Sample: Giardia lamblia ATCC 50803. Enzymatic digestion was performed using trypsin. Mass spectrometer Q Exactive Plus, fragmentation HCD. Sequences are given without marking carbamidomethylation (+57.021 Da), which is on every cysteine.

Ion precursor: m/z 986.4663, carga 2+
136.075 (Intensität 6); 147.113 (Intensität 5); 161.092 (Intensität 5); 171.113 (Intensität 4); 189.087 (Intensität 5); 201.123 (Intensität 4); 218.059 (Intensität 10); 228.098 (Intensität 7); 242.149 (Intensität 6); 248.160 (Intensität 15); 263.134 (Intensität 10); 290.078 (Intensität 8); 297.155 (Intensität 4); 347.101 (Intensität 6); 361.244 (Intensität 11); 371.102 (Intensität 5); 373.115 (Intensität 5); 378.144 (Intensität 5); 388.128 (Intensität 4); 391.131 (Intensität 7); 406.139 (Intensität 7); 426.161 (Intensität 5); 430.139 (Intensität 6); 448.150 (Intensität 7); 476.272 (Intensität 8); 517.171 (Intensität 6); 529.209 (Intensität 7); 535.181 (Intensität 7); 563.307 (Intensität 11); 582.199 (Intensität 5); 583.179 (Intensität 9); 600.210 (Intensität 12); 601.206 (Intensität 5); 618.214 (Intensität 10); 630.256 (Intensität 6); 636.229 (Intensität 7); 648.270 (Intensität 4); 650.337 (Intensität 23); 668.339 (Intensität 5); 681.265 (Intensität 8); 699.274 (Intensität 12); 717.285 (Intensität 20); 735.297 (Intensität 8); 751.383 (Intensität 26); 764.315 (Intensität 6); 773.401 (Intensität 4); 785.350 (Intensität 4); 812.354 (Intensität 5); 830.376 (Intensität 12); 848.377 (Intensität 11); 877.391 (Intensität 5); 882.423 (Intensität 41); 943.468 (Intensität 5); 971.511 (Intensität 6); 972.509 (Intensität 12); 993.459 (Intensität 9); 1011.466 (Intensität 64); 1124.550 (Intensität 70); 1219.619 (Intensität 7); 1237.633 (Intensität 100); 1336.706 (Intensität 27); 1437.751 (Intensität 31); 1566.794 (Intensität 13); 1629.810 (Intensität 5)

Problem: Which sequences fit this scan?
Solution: STGCETVLLEMTSSDITK
Assignment confidence: 0.99

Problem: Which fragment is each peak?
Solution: [(147.113, "y1"), (161.092, "a2"), (189.087, "b2"), (201.123, "int. TV"), (218.059, "int. GC"), (228.098, "b3-H2O"), (248.160, "y2"), (290.078, "int. CE"), (347.101, "int. GCE"), (361.244, "y3"), (373.115, "int. CET-H2O"), (378.144, "a4"), (388.128, "b4-H2O"), (391.131, "int. CET"), (406.139, "b4"), (448.150, "int. TGCE"), (476.272, "y4"), (517.171, "b5-H2O"), (535.181, "b5"), (563.307, "y5"), (618.214, "b6-H2O"), (636.229, "b6"), (650.337, "y6"), (717.285, "b7-H2O"), (735.297, "b7"), (751.383, "y7"), (830.376, "b8-H2O"), (848.377, "b8"), (882.423, "y8"), (993.459, "y9-H2O"), (1011.466, "y9"), (1124.550, "y10"), (1219.619, "y11-H2O"), (1237.633, "y11"), (1336.706, "y12"), (1437.751, "y13"), (1566.794, "y14")]

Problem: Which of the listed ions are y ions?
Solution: y1, y2, y3, y4, y5, y6, y7, y8, y9, y10, y11, y12, y13 and y14.

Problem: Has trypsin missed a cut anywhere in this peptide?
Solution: No missed sites.

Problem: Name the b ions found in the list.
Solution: b2, b4, b5, b6, b7 and b8.